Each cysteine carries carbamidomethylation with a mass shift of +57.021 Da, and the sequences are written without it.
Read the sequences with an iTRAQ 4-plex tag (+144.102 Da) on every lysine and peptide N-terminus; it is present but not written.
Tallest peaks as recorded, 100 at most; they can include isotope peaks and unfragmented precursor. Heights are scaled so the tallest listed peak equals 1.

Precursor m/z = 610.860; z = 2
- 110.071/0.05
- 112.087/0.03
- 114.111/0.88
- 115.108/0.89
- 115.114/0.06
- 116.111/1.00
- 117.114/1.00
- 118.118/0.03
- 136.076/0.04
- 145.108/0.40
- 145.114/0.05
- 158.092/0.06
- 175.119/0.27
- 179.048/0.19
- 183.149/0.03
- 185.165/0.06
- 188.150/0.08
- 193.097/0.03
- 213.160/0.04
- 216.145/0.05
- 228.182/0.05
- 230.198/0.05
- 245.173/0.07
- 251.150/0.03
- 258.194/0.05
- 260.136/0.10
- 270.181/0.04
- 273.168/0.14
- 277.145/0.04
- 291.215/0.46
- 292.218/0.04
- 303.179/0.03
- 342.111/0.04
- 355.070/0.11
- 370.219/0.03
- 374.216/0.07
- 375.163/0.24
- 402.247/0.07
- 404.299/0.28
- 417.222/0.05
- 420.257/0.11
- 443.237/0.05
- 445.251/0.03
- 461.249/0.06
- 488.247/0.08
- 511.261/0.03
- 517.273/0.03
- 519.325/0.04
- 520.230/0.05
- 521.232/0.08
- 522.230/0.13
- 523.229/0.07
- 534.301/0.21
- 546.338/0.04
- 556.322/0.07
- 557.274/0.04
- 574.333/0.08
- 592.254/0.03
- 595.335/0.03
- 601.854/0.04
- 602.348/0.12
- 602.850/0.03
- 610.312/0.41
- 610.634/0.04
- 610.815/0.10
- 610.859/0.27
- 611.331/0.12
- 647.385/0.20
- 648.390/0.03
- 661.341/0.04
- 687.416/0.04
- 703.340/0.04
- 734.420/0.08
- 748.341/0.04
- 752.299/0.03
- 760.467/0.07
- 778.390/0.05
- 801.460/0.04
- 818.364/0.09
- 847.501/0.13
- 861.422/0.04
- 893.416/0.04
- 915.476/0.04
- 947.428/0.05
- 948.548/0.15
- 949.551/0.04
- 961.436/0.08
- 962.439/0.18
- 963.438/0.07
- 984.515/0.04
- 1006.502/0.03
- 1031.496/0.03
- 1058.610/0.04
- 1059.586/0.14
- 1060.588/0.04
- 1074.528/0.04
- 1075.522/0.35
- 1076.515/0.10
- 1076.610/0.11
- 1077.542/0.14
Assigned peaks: y1 +K = 291.215, y2 +E = 420.257, y3 +N = 534.301, y4 +L = 647.385, y5 +L = 760.467, y6 +S = 847.501, y7 +T = 948.548, b1 +Q = 273.168, b2 +T = 374.216, b3 +S = 461.249, b4 +L = 574.333, b5 +L = 687.416, b6 +N = 801.460, y2-18 = 402.247, y3-17 = 517.273, b3-18 = 443.237, b4-18 = 556.322, a1 = 245.173, a4 = 546.338, precursor-18^2 = 601.854, precursor-17^2 = 602.348, precursor^2 = 610.859, tag ion = 145.108, reporter = 114.111, reporter = 115.108, reporter = 115.114, reporter = 116.111, reporter = 117.114, reporter+i = 118.118, y1+i = 292.218, precursor-17^2+i = 602.850, y4+i = 648.390, y7+i = 949.551
Call: QTSLLNEK (very high)
Monoisotopic mass: 1219.7016 Da
Matched intensity: 56%
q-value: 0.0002
Source protein: Myoferlin (Myof, Q69ZN7)
Taxon: Mus musculus
Neutral mass: 1219.705 Da

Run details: The sample was taken from Mus musculus. Digestion of the proteins employed trypsin. Spectrometer: Q Exactive.